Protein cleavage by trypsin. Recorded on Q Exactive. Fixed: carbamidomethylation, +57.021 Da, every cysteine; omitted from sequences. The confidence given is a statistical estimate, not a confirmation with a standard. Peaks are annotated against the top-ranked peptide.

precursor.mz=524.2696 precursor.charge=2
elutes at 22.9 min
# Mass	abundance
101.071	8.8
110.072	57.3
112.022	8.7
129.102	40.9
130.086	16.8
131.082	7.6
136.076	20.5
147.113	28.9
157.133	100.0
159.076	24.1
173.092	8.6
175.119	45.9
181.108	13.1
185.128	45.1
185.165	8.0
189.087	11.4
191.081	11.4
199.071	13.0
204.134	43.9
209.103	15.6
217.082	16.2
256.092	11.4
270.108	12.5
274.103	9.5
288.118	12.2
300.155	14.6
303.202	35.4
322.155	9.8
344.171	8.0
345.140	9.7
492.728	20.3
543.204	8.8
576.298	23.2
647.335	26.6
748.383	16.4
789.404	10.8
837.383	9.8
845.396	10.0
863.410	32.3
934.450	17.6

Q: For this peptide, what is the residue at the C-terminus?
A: Residue: lysine (K).

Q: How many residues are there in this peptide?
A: A total of 11 residues.

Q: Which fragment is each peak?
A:
- 147.113: y(1)
- 204.134: y(2)
- 303.202: y(3)
- 576.298: y(6)
- 647.335: y(7)
- 748.383: y(8)
- 863.410: y(9)
- 934.450: y(10)
- 185.128: b(2)
- 300.155: b(3)
- 129.102: y(1)-H2O
- 130.086: y(1)-NH3
- 845.396: y(9)-H2O
- 157.133: a(2)
- 173.092: internal TA
- 189.087: internal DT-CO
- 199.071: internal DT-H2O
- 217.082: internal DT
- 256.092: internal GSE-H2O
- 270.108: internal ADT-H2O
- 274.103: internal GSE
- 288.118: internal ADT
- 345.140: internal DTAG

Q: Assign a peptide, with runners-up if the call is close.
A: LADTAGSEVGK
Probability: 99%

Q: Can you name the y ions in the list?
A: y1, y2, y3, y6, y7, y8, y9 and y10.